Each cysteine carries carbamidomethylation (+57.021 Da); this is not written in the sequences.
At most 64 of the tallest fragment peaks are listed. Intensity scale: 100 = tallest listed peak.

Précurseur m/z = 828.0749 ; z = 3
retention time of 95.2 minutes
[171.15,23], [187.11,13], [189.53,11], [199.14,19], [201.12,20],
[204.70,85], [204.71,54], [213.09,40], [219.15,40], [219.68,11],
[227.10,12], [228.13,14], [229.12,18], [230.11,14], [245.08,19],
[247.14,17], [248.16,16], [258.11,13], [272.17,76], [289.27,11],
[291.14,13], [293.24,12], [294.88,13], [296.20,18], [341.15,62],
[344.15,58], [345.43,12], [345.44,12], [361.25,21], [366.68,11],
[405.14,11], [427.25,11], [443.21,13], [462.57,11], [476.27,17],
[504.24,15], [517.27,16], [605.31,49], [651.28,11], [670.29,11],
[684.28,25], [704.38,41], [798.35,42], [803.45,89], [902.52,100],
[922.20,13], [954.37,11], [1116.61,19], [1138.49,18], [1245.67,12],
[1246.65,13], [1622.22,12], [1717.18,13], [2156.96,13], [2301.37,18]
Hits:
1) FVQEM(ox)FPDQVEDVVVVEDLTK - 0.99
Modified residues: oxidation on M5
Molecular formula: C111H172N24O38S
Bond coverage: 14 of 20
Neutral mass: 2481.203 Da
Residues the ladder does not order: F1-V2, Q3-E4, P7-Q9, D12-V13, T20-K21
Marked peaks: 219.15 is a2 | 247.14 is b2 | 248.16 is y2 | 341.15 is PDQ internal | 344.15 is VED internal | 361.25 is y3 | 405.14 is QEM(ox) internal | 427.25 is VVVE internal | 443.21 is VEDV internal | 476.27 is y4 | 504.24 is b4 | 605.31 is y5 | 651.28 is b5 | 684.28 is PDQVED internal | 704.38 is y6 | 798.35 is b6 | 803.45 is y7 | 902.52 is y8 | 1116.61 is y10 | 1138.49 is b9 | 1245.67 is y11

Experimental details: The protein sample was treated with trypsin for digestion. Data were collected on Q Exactive.